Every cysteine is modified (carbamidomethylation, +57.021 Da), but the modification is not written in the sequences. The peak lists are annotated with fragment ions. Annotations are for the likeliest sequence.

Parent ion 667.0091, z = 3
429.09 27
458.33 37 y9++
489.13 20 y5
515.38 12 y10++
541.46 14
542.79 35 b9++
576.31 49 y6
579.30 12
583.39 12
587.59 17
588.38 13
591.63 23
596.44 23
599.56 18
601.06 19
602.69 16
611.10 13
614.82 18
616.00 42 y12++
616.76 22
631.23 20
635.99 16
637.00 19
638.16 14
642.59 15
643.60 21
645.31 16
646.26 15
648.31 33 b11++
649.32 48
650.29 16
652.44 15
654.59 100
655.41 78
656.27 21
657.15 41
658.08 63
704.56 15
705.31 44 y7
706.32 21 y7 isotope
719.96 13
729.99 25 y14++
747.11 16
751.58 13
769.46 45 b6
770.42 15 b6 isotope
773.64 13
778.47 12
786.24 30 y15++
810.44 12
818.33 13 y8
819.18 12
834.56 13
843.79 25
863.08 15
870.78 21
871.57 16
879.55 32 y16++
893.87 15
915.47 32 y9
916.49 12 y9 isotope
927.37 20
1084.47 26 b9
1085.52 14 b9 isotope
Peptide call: LQWLDLSNNPLESGDAVK
Confidence: near certain
Mods: none | Formula: C88H139N23O30 | Monoisotopic mass: 1998.0058 Da | Share of listed intensity explained: 35% | Backbone bonds with an ion: 10 of 17

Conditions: The sample is from Ceratopteris richardii. The digest was prepared with trypsin. The experiment used Orbitrap Fusion as its mass spectrometer. Low-resolution MS/MS; allow 0.5 m/z on fragment masses.